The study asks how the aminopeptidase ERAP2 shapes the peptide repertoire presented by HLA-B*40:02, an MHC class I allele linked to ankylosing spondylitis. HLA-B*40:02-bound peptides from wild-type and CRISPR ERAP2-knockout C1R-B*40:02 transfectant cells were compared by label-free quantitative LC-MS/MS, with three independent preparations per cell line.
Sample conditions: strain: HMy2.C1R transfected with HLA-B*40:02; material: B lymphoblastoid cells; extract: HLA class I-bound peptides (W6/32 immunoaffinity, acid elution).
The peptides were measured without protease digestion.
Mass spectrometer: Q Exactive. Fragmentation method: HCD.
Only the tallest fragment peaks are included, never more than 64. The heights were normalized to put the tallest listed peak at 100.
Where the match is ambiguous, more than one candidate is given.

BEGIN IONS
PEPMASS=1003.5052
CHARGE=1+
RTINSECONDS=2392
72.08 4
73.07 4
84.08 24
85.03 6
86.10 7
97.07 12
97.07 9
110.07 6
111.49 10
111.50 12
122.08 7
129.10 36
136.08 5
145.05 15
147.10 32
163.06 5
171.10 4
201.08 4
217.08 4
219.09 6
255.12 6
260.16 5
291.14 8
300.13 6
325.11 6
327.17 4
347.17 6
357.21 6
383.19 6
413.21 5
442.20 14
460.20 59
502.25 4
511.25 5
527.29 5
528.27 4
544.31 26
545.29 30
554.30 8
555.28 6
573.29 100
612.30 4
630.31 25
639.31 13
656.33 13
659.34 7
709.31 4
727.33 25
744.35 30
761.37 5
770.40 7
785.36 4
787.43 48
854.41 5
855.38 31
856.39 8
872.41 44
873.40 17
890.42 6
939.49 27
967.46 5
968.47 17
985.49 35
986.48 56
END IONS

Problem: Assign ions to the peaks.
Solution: 260.16 is y2 +QL | 544.31 is y5 +IGN | 659.34 is y6 +D | 787.43 is y7 +K | 217.08 is b2 +SE | 460.20 is b4 +KD | 573.29 is b5 +I | 630.31 is b6 +G | 744.35 is b7 +N | 872.41 is b8 +Q | 413.21 is y4-H2O | 770.40 is y7-NH3 | 442.20 is b4-H2O | 555.28 is b5-H2O | 612.30 is b6-H2O | 727.33 is b7-NH3 | 854.41 is b8-H2O | 855.38 is b8-NH3 | 545.29 is a5 | 985.49 is prec-H2O | 986.48 is prec-NH3 | 300.13 is internal GNQ | 357.21 is internal KDI | 84.08 is immonium K-NH3 | 86.10 is immonium L/I

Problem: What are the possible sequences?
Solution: SEKDIGNQL
Reliability: 0.99